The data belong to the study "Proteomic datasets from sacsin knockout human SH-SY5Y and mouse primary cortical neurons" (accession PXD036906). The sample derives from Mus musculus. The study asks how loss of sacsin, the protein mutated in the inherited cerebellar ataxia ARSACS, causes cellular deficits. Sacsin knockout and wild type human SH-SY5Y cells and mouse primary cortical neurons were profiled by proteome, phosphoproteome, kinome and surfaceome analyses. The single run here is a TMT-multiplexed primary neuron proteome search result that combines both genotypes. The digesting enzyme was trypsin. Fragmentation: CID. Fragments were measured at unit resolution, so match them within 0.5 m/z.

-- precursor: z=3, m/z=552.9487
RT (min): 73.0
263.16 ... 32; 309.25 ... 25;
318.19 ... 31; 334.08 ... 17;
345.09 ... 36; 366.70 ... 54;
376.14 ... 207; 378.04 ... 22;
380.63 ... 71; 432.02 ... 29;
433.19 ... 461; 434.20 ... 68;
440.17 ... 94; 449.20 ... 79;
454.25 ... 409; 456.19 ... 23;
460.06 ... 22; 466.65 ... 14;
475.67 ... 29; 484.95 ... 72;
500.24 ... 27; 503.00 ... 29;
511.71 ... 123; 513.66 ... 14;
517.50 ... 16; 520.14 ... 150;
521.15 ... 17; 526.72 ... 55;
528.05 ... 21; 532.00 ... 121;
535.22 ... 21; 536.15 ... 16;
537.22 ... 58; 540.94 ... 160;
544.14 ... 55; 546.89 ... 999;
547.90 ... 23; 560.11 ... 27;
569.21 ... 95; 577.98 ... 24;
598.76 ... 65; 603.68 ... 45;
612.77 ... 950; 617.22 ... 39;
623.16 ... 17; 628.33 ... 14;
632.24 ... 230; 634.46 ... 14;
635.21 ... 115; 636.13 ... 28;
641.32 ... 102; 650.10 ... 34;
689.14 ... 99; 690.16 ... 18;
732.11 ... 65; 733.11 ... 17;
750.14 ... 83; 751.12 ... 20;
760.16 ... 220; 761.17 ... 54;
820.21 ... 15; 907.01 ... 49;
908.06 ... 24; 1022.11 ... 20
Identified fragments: 376.14 y1 | 433.19 y2 | 520.14 y3 | 635.21 y4 | 750.14 y5 | 449.20 y6 2+ | 560.11 b3 | 689.14 b4 | 760.16 b5 | 380.63 b5 2+ | 454.25 b6 2+ | 511.71 b7 2+ | 569.21 b8 2+ | 612.77 b9 2+ | 641.32 b10 2+ | 617.22 y4-H2O | 440.17 y6-H2O 2+ | 632.24 b10-H2O 2+ | 546.89 precursor-H2O 3+ | 434.20 y2 isotope | 521.15 y3 isotope | 636.13 y4 isotope | 690.16 b4 isotope | 751.12 y5 isotope | 761.17 b5 isotope
Top candidate: (+229.16)-GC(+57.02)IEAFDDSGK(+229.16)
Match probability: 99%
Molecular formula: C65[13C]8H115N15[15N]2O24S | Monoisotopic mass: 1655.8231 Da | Mass error: +0.7 ppm | Explained intensity: 77% | Cleavages seen: 8 of 10 | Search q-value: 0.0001 | Protein: RAS guanyl-releasing protein 2 (Rasgrp2, Q9QUG9) | Location: 19-29 | Precursor neutral mass: 1655.824 Da | Residues the ladder does not order: G1-I3